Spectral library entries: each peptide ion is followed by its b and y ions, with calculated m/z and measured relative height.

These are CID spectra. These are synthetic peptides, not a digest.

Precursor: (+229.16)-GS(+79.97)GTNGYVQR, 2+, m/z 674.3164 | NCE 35
'287.192': 6 "b1+"
'303.178': 7 "y2+"
'368.690': 1 "y6++"
'402.246': 8 "y3+"
'419.214': 2 "y7++"
'454.190': 16 "b2+"
'511.211': 2 "b3+"
'531.224': 2 "y9++"
'565.309': 6 "y4+"
'612.259': 6 "b4+"
'622.331': 100 "y5+"
'726.302': 6 "b5+"
'736.374': 7 "y6+"
'783.324': 4 "b6+"
'837.421': 3 "y7+"
'894.443': 40 "y8+"
'946.387': 7 "b7+"
'1045.455': 6 "b8+"
'1173.514': 5 "b9+"

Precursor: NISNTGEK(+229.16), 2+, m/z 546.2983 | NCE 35
'228.134': 28 "b2+"
'315.166': 6 "b3+"
'332.197': 2 "y4++"
'376.276': 40 "y1+"
'389.219': 2 "y5++"
'429.209': 6 "b4+"
'432.735': 27 "y6++"
'489.277': 9 "y7++"
'505.318': 22 "y2+"
'530.257': 36 "b5+"
'562.340': 51 "y3+"
'587.278': 5 "b6+"
'663.387': 30 "y4+"
'716.321': 10 "b7+"
'777.430': 25 "y5+"
'864.462': 100 "y6+"

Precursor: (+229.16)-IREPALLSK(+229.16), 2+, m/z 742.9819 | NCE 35
'343.254': 10 "b1+"
'376.276': 23 "y1+"
'455.290': 2 "b6++"
'463.308': 35 "y2+"
'499.355': 34 "b2+"
'511.832': 4 "b7++"
'555.348': 3 "b8++"
'571.858': 11 "y8++"
'576.392': 21 "y3+"
'628.398': 46 "b3+"
'689.476': 14 "y4+"
'725.451': 24 "b4+"
'760.513': 4 "y5+"
'796.488': 8 "b5+"
'857.566': 100 "y6+"
'909.572': 15 "b6+"
'986.608': 32 "y7+"
'1022.656': 24 "b7+"
'1109.688': 15 "b8+"
'1142.709': 5 "y8+"

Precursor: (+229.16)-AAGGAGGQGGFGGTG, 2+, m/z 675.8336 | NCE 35
'234.108': 10 "y3+"
'291.130': 19 "y4+"
'301.207': 29 "b1+"
'372.244': 33 "b2+"
'429.266': 19 "b3+"
'438.198': 19 "y5+"
'486.287': 43 "b4+"
'495.220': 29 "y6+"
'552.241': 71 "y7+"
'557.324': 71 "b5+"
'614.346': 57 "b6+"
'680.300': 10 "y8+"
'737.321': 24 "y9+"
'794.343': 48 "y10+"
'799.426': 90 "b8+"
'856.447': 52 "b9+"
'865.380': 10 "y11+"
'913.469': 38 "b10+"
'922.401': 10 "y12+"
'979.423': 29 "y13+"
'1050.460': 24 "y14+"
'1060.537': 100 "b11+"
'1117.559': 29 "b12+"
'1174.580': 14 "b13+"

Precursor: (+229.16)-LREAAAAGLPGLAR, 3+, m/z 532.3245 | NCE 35
'175.119': 8 "y1+"
'250.181': 5 "b2++"
'257.161': 18 "y5++"
'313.703': 2 "y6++"
'314.703': 7 "b3++"
'342.214': 1 "y7++"
'343.254': 2 "b1+"
'350.221': 6 "b4++"
'359.240': 2 "y3+"
'377.732': 1 "y8++"
'385.740': 9 "b5++"
'413.251': 9 "y9++"
'416.262': 12 "y4+"
'421.258': 21 "b6++"
'448.769': 2 "y10++"
'456.777': 24 "b7++"
'485.288': 80 "b8++"
'499.355': 3 "b2+"
'513.314': 100 "y5+"
'541.830': 42 "b9++"
'590.356': 4 "b10++"
'618.867': 45 "b11++"
'626.398': 6 "y6+"
'628.398': 1 "b3+"
'675.409': 30 "b12++"
'683.420': 32 "y7+"
'710.927': 28 "b13++"
'754.457': 17 "y8+"
'770.472': 3 "b5+"
'825.494': 9 "y9+"
'841.509': 4 "b6+"
'896.531': 3 "y10+"
'912.546': 2 "b7+"
'967.568': 3 "y11+"
'969.568': 20 "b8+"
'1082.652': 14 "b9+"
'1096.611': 1 "y12+"

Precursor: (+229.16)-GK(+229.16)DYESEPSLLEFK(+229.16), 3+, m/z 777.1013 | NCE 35
'376.276': 12 "y1+"
'380.242': 36 "b3++"
'383.239': 2 "y4++"
'461.774': 5 "b4++"
'523.344': 31 "y2+"
'526.295': 23 "b5++"
'531.823': 8 "y7++"
'569.811': 9 "b6++"
'596.345': 3 "y8++"
'634.332': 100 "b7++"
'644.450': 1 "b2+"
'652.387': 38 "y3+"
'682.859': 17 "b8++"
'704.382': 2 "y10++"
'726.375': 29 "b9++"
'759.477': 11 "b3+"
'765.471': 34 "y4+"
'782.917': 17 "b10++"
'839.459': 32 "b11++"
'843.427': 1 "y12++"
'878.555': 10 "y5+"
'903.980': 36 "b12++"
'965.587': 8 "y6+"
'977.514': 9 "b13++"
'1051.582': 5 "b5+"
'1062.640': 38 "y7+"
'1138.615': 3 "b6+"
'1191.682': 2 "y8+"
'1267.657': 15 "b7+"
'1278.714': 5 "y9+"
'1570.820': 8 "y11+"

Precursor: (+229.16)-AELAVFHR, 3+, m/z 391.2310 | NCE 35
'156.593': 3 "y2++"
'175.119': 7 "y1+"
'230.127': 24 "y3++"
'279.661': 34 "y4++"
'312.178': 32 "y2+"
'315.180': 17 "y5++"
'371.722': 10 "y6++"
'430.250': 19 "b2+"
'459.246': 100 "y3+"
'499.287': 6 "b7++"
'543.334': 47 "b3+"
'558.315': 41 "y4+"
'614.371': 81 "b4+"
'629.352': 7 "y5+"
'713.440': 19 "b5+"
'860.508': 2 "b6+"

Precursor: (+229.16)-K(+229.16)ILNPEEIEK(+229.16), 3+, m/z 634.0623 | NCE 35
'294.218': 12 "b1++"
'309.705': 1 "y3++"
'350.760': 26 "b2++"
'376.276': 31 "y1+"
'407.302': 43 "b3++"
'464.323': 100 "b4++"
'487.274': 30 "y6++"
'505.318': 50 "y2+"
'512.850': 14 "b5++"
'544.295': 2 "y7++"
'577.371': 65 "b6++"
'587.428': 7 "b1+"
'618.402': 50 "y3+"
'641.892': 74 "b7++"
'698.434': 41 "b8++"
'700.512': 8 "b2+"
'747.445': 47 "y4+"
'762.956': 33 "b9++"
'813.596': 14 "b3+"
'876.488': 10 "y5+"
'927.639': 41 "b4+"
'973.540': 49 "y6+"
'1087.583': 15 "y7+"
'1153.734': 2 "b6+"
'1200.667': 4 "y8+"
'1282.777': 2 "b7+"
'1313.751': 1 "y9+"

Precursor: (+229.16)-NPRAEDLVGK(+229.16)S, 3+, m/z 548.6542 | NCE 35
'299.187': 4 "b3++"
'334.706': 1 "b4++"
'344.213': 6 "b1+"
'399.227': 11 "b5++"
'456.740': 100 "b6++"
'463.308': 3 "y2+"
'513.282': 18 "b7++"
'520.329': 28 "y3+"
'524.298': 2 "y8++"
'562.817': 4 "b8++"
'591.327': 2 "b9++"
'619.398': 10 "y4+"
'650.875': 9 "y10++"
'732.482': 42 "y5+"
'847.509': 4 "y6+"
'912.474': 2 "b6+"
'1047.588': 1 "y8+"
'1124.626': 1 "b8+"

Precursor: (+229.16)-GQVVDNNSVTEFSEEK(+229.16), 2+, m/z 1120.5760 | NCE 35
'376.276': 12 "y1+"
'415.250': 21 "b2+"
'505.318': 17 "y2+"
'514.319': 28 "b3+"
'613.387': 27 "b4+"
'634.361': 10 "y3+"
'721.393': 20 "y4+"
'728.414': 100 "b5+"
'814.386': 2 "y12++"
'842.457': 16 "b6+"
'868.461': 36 "y5+"
'956.500': 17 "b7+"
'997.504': 16 "y6+"
'1043.532': 13 "b8+"
'1098.552': 51 "y7+"
'1142.600': 13 "b9+"
'1197.620': 8 "y8+"
'1243.648': 7 "b10+"
'1284.652': 15 "y9+"
'1372.691': 14 "b11+"
'1398.695': 12 "y10+"
'1512.738': 88 "y11+"
'1519.759': 11 "b12+"
'1606.791': 2 "b13+"
'1627.765': 23 "y12+"
'1726.833': 14 "y13+"
'1735.834': 6 "b14+"
'1825.902': 4 "y14+"
'1864.876': 9 "b15+"

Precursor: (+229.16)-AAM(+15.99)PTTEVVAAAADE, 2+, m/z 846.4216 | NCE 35
'263.087': 6 "y2+"
'372.244': 6 "b2+"
'405.162': 44 "y4+"
'476.199': 19 "y5+"
'519.280': 19 "b3+"
'547.236': 37 "y6+"
'616.333': 12 "b4+"
'646.304': 25 "y7+"
'717.380': 12 "b5+"
'745.373': 12 "y8+"
'818.428': 6 "b6+"
'947.471': 19 "b7+"
'1046.539': 44 "b8+"
'1145.607': 81 "b9+"
'1173.563': 19 "y12+"
'1216.645': 56 "b10+"
'1287.682': 100 "b11+"
'1358.719': 6 "b12+"